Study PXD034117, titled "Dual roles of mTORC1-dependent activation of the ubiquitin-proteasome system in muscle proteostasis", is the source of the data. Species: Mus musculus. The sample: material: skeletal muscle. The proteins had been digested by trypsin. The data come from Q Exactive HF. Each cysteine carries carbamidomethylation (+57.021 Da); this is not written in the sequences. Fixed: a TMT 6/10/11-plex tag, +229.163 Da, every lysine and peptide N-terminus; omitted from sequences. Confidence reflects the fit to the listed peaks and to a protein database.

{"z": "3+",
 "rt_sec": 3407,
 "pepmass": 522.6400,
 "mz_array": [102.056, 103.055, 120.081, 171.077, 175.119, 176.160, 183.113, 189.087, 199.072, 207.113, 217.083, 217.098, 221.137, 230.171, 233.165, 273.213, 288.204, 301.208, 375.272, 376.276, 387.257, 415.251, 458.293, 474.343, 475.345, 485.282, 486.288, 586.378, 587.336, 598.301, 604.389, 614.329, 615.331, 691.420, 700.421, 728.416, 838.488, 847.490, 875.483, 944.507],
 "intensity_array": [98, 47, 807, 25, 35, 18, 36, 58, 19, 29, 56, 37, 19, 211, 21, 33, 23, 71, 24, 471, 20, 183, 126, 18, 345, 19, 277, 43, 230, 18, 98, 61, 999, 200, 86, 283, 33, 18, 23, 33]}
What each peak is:
376.276	y1
475.345	y2
604.389	y3
691.420	y4
838.488	y5
301.208	b1
415.251	b2
486.288	b3
615.331	b4
728.416	b5
875.483	b6
586.378	y3-H2O
598.301	b4-NH3
944.507	b7-H2O
273.213	a1
387.257	a2
458.293	a3
587.336	a4
700.421	a5
847.490	a6
189.087	int SE-CO
199.072	int SE-H2O
217.083	int SE
102.056	imm E
120.081	imm F
230.171	intact tag
Candidate: ANAELFSEVK, 99%
Modified residues: only the fixed ones
Molecular formula: C65[13C]8H118N14[15N]2O21
Theoretical neutral mass: 1564.8867 Da
Explained intensity: 92%
Bond coverage: 9 of 9
From protein: Nebulin-related-anchoring protein (Nrap, Q80XB4)
Residues: 534-543
Protein's organism: Mus musculus
Observed mass: 1564.898 Da